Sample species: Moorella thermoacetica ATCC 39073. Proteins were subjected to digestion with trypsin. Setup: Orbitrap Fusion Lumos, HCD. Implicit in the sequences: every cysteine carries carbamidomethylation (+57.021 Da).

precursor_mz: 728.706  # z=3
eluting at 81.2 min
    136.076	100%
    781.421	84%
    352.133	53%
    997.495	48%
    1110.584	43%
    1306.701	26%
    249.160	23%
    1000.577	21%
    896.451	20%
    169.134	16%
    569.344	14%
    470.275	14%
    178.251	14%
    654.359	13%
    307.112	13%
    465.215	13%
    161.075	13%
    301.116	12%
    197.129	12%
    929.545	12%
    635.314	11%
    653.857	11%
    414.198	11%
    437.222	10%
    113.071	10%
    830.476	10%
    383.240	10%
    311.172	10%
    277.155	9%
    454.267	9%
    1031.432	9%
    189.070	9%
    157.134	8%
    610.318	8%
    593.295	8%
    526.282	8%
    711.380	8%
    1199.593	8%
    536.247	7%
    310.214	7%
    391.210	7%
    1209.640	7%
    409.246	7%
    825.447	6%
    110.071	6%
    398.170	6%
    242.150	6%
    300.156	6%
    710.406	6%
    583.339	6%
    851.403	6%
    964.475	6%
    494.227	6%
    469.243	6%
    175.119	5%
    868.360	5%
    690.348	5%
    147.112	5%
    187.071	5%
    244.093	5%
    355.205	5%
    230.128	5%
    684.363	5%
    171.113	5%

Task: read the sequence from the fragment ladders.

With m/z 728.706 and charge 3+, the precursor has a neutral mass of 2183.096 Da.

The y ladder begins at 19.018 (water plus a proton) and is read from the C-terminus:
y1 147.112: +128.094 = K
y3 383.240: +236.128 = perhaps H + V (order unknown)
y4 470.275: +87.035 = S
y5 569.344: +99.069 = V
y6 684.363: +115.019 = D
y7 781.421: +97.058 = P
y8 896.451: +115.030 = D
y9 997.495: +101.044 = T
y10 1110.584: +113.089 = L/I
y11 1209.640: +99.056 = V
y12 1306.701: +97.061 = P
From the last y ion to the whole peptide (MH+): 877.40 = a gap of unknown composition

From a start of one proton (1.007), the b ions read from the N-terminal end:
b2 189.070: +188.063 = perhaps G + M, or S + T (order unknown)
b3 352.133: +163.063 = Y
b4 465.215: +113.082 = L/I
b6 635.314: +170.099 = perhaps A + V, or G + L/I (order unknown)

Across the two ladders, b 635.314 to the complement of y 1306.701: 243.10 = perhaps D + Q, or E + N, or G + W (order unknown)

That gives {188.063}YL{170.099}{243.10}PVLTDPDVS{236.128}K; these steps do not settle the rest. L is written for L/I.

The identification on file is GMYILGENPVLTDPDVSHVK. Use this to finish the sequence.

GM weighs 188.062, for the gap of 188.063.
LG weighs 170.106, for the gap of 170.099.
EN weighs 243.086, for the gap of 243.10.
HV weighs 236.127, for the gap of 236.128.
Its calculated mass is 2183.093 Da, and the precursor gives 2183.096.

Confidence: almost certain, 99%
Ion assignments: imm Y (136.076); y7 (781.421); b3 (352.133); y9 (997.495); y10 (1110.584); y12 (1306.701); internal YI-28 (249.160); y8 (896.451); internal PV-28 (169.134); y5 (569.344); y4 (470.275); y12^2+ isotope (654.359); b4 (465.215); a2 (161.075); internal GEN (301.116); internal PV (197.129); b6 (635.314); y12^2+ (653.857); internal LGEN (414.198); a4 (437.222); y3 (383.240); internal NPV (311.172); internal YI (277.155); b2 (189.070); internal PDVSH (536.247); internal PVL (310.214); y7^2+ (391.210); y11 (1209.640); imm H (110.071); internal GENP (398.170); internal LGE (300.156); y1 (147.112); internal GE (187.071); internal EN (244.093); y6 (684.363); internal LG (171.113)